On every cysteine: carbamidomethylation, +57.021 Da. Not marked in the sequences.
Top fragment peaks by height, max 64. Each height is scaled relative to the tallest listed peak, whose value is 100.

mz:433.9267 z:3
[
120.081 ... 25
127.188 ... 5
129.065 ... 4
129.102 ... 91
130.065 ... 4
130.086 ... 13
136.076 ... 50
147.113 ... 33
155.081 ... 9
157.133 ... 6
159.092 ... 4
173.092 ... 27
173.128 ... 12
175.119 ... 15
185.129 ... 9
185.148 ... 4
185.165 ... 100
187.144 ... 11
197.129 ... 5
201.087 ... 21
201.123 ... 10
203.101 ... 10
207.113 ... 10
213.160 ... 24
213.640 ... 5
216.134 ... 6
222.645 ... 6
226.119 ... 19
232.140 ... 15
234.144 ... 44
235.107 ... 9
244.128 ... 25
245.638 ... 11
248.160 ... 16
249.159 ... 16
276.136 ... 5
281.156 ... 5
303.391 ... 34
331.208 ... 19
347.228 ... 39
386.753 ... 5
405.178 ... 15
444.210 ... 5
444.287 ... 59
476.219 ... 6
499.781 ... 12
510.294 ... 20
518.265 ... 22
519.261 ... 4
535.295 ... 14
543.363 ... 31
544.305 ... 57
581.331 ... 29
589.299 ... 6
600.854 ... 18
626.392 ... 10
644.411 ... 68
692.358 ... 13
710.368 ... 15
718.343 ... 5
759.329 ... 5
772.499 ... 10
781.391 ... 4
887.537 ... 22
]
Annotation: y1 +R 175.12, y2 +G 232.14, y3 +V 331.21, y4 +I 444.29, y5 +V 543.36, y6 +T 644.41, y7 +K 772.50, y7^2+ 386.75, y8 +D 887.54, y10^2+ +AE 544.31, y11^2+ +I 600.85, b2 +VI 213.16, y6-H2O 626.39, y9-H2O^2+ 499.78, y10-H2O^2+ 535.30, a2 185.17, int. AEDK 444.21
Assignment: VIAEDKTVIVGR - 99%
Molecular formula: C57H102N16O18
Calculated monoisotopic mass: 1298.7558 Da
Mass error: +1.9 ppm
Explained intensity: 39%
Bond coverage: 10 of 11
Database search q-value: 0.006
Order not shown by the fragments: A3-E4
Apparently also in the isolation window: M(ox)KEIAEAYLSK, 3+, precursor 433.56. Ions: y1 147.11, y2 234.14, b2 276.14, y3 347.23, b3 405.18, y4 510.29, b4 518.27, y5 581.33, b5 589.30, y6 710.37, b6 718.34

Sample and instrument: Digest: trypsin. Fragmentation used: HCD.